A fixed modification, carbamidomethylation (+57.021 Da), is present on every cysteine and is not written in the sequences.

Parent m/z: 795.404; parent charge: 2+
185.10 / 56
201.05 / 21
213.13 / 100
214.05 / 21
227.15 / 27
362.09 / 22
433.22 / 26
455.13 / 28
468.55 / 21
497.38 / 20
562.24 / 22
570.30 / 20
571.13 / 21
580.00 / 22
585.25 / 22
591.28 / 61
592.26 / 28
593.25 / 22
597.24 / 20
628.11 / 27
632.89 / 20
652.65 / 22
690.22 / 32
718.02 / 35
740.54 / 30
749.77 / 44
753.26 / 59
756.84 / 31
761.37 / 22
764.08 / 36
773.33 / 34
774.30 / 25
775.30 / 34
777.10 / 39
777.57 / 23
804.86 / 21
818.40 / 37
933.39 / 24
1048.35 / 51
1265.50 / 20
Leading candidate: VILSEDN[+0.9840]GGISAATNK (very strong, 99%)
Formula: C66H112N18O27; Matched intensity: 36%; Bonds covered: 9 of 15; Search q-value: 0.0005; Species: Trichodesmium erythraeum; Measured neutral mass: 1588.793 Da; Residues the ladder does not order: V1-I2, S4-E5, G9-I10, S11-A12, T14-K16
Ion assignments: 185.10 a2, 213.13 b2, 362.09 y3, 433.22 y4, 591.28 y6, 592.26 y6+i, 632.89 y13^2, 761.37 y8, 818.40 y9, 933.39 y10, 1048.35 y11

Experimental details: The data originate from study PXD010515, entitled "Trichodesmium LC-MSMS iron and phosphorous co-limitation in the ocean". Organism of origin: Trichodesmium erythraeum IMS101. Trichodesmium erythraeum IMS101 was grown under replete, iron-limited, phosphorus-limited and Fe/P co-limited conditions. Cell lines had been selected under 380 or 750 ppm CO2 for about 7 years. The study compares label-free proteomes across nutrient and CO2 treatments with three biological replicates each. Proteins were proteolysed with trypsin. Analysis was carried out on Orbitrap Fusion. Fragment m/z values are accurate only to about 0.5.